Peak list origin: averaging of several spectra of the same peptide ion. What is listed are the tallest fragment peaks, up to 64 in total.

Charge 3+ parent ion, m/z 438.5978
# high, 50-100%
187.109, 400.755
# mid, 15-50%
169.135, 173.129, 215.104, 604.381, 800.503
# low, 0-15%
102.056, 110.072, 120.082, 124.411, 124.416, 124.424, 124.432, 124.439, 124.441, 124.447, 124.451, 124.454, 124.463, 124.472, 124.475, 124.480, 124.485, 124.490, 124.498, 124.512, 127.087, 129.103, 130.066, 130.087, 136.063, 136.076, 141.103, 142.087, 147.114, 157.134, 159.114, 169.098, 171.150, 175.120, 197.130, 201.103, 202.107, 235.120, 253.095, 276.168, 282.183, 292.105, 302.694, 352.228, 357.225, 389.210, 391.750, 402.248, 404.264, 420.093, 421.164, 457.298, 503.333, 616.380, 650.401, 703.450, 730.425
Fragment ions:
ion	m/z
int PV-CO	169.14
y1	175.12
a2	187.11
int PV	197.13
b2	215.10
y2	276.17
y5++	302.69
y6++	352.23
y7-H2O++	391.75
y7++	400.76
y3	404.26
y8++	457.30
y4	503.33
y5	604.38
y6	703.45
y7	800.50
First choice: DVVSIPVTVKTR
Posterior probability: 99%
Other possibilities: none in contention
Chemical formula: C58H104N16O18
Calculated monoisotopic mass: 1312.7715 Da
Share of listed intensity explained: 59%
Backbone bonds with an ion: 9 of 11
Source protein: tRNA-dihydrouridine(20/20a) synthase (dusA, P32695)
Position in protein: 144-155
Protein's organism: Escherichia coli

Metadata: Sampled organism(s): Escherichia coli. Fragmentation was carried out by HCD.